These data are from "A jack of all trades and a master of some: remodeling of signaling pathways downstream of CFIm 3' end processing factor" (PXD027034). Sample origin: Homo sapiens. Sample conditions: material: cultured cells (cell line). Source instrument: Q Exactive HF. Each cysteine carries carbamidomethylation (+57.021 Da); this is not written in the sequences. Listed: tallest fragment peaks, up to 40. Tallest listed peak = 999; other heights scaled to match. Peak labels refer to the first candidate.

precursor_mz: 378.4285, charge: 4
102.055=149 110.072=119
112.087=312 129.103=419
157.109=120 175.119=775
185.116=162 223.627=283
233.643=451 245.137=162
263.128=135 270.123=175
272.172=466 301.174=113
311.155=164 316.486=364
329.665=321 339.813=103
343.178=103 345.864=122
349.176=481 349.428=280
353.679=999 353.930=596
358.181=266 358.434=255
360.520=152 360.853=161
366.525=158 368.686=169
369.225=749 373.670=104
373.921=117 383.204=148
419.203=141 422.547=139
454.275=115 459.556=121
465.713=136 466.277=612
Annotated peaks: no ion series assigned
Best candidate: none found